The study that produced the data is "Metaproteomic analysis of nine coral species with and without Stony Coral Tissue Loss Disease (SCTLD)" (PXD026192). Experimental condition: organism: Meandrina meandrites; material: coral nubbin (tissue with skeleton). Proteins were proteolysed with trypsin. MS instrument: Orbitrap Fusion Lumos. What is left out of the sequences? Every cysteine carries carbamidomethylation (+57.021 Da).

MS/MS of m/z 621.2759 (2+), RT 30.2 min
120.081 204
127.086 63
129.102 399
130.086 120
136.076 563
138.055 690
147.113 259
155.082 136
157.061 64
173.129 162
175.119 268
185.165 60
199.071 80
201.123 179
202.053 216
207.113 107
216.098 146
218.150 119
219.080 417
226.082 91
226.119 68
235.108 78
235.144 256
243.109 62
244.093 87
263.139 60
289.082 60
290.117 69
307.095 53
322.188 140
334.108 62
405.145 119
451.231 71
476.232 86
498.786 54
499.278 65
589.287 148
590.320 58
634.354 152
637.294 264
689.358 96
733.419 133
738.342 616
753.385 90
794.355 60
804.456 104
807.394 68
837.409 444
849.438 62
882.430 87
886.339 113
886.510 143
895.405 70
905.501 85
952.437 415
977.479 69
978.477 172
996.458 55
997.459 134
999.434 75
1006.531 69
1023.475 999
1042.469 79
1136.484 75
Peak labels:
175.119	y1 +R
322.188	y2 +F
451.231	y3 +E
637.294	y5 +GE
738.342	y6 +T
837.409	y7 +V
952.437	y8 +D
1023.475	y9 +A
219.080	b2 +AM[Oxidation]
290.117	b3 +A
405.145	b4 +D
155.082	b2-CH4SO
226.119	b3-CH4SO
334.108	internal-M[Oxidation]AD
120.081	immonium F
Candidate peptides:
#1 AM[Oxidation]ADVTGEEFR [confident, 99%]
Modified residues: oxidation on M2
Mass error: -1.7 ppm
Matched intensity: 40%
Backbone bonds with an ion: 8 of 10
Neutral mass: 1240.537 Da